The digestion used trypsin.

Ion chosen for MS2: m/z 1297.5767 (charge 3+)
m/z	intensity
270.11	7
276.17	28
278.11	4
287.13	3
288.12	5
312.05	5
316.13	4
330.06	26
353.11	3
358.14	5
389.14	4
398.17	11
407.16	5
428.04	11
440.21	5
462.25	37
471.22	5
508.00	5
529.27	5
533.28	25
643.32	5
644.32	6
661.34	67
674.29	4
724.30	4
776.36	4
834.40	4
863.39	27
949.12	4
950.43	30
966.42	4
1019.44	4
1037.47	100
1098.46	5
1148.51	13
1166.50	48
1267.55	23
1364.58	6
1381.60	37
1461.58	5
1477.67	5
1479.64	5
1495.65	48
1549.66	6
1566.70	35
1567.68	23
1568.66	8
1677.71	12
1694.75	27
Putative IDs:
1) GETQINDQLTGYGQWEYNVQANNTESSSDQAWTR [fairly confident]
Precursor error: +0.8 ppm
Share of listed intensity explained: 83%
Backbone bonds with an ion: 16 of 33
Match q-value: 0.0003
Observed mass: 3889.708 Da
Peak annotations:
- 270.11: b3-H2O
- 276.17: y2
- 278.11: YN internal
- 288.12: b3
- 316.13: WE internal
- 358.14: NDQ internal
- 389.14: EYN-H2O internal
- 398.17: b4-H2O
- 407.16: EYN internal
- 462.25: y3
- 471.22: QIND internal
- 529.27: b5
- 533.28: y4
- 643.32: y5-H2O
- 644.32: y5-NH3
- 661.34: y5
- 776.36: y6
- 863.39: y7
- 950.43: y8
- 1019.44: y9-H2O
- 1037.47: y9
- 1148.51: y10-H2O
- 1166.50: y10
- 1267.55: y11
- 1364.58: y12-NH3
- 1381.60: y12
- 1495.65: y13
- 1549.66: y14-NH3
- 1566.70: y14
- 1677.71: y15-NH3
- 1694.75: y15